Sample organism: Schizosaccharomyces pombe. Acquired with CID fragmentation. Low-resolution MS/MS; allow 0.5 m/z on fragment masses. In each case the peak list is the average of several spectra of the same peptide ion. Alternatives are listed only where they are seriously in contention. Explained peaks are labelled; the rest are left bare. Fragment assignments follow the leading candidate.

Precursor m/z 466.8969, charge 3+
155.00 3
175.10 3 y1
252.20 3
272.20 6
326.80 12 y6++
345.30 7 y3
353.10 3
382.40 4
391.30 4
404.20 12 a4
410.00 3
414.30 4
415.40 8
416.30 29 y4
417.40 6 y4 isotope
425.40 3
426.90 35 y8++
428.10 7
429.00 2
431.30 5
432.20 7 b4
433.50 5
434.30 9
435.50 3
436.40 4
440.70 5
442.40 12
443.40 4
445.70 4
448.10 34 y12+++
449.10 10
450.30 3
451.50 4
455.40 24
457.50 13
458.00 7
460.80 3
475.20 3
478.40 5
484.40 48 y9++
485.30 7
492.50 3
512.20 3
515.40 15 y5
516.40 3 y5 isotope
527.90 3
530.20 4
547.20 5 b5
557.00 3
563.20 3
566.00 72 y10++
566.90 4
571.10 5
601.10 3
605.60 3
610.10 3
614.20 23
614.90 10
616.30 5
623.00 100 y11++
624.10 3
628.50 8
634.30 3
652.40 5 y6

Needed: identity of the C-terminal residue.
Residue: arginine (R).

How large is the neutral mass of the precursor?
By the relation M = (m/z − 1.00728) × 3, M is 1397.669 Da.

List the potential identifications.
#1 GPNYDAEHVAAVR, 0.99

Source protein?
Phospho-2-dehydro-3-deoxyheptonate aldolase, tyrosine-inhibited (aro4, Q9UT09), residues 251 to 263.

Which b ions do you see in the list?
b4 and b5.

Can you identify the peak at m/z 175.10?
The m/z 175.10 peak is y1, meaning the last residue (R), charge 1+.

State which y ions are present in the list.
y1, y3, y4, y5, y6, y8, y9, y10, y11 and y12.